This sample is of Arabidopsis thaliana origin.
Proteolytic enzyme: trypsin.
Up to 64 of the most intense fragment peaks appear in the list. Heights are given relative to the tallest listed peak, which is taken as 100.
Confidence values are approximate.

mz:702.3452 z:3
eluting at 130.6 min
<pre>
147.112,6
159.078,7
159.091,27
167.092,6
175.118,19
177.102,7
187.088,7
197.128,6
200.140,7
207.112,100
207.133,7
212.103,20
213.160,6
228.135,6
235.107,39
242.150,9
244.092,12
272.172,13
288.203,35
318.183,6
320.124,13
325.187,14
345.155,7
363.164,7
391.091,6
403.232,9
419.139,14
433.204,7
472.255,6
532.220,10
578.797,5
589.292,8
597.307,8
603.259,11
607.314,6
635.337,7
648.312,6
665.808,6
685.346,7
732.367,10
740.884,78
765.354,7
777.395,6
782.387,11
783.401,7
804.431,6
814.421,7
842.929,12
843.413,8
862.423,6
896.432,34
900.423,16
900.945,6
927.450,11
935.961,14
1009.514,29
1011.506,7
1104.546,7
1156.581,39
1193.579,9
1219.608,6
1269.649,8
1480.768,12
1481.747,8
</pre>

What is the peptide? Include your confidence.
SFADGFPNLFINNAH[Carbamidomethyl]DIR, 90%

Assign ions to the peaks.
207.112 is a(2)+, 740.884 is y(12)++, 1156.581 is y(9)+, 235.107 is b(2)+, 288.203 is y(2)+, 896.432 is y(7)+, 1009.514 is y(8)+, 212.103 is internal PN, 175.118 is y(1)+, 935.961 is y(16)++, 325.187 is internal PNL, 320.124 is internal DGF, 842.929 is y(14)++, 1480.768 is y(12)+, 244.092 is internal ADG, 927.450 is y(16)-NH3++, 782.387 is y(6)+, 732.367 is y(12)-NH3++, 403.232 is y(3)+, 597.307 is y(4)+, 814.421 is y(13)++, 765.354 is y(6)-NH3+, 635.337 is y(10)++, 200.140 is internal NL-CO, 228.135 is internal NL, 472.255 is internal FPNL, 578.797 is y(9)++

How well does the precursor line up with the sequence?
m/z (calc) = 702.3448; error = +0.5 ppm.

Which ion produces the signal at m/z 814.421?
The ion at m/z 814.421 is y(13)++, corresponding to the last 13 residues (FPNLFINNAHDIR), charge 2+.

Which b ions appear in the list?
b2.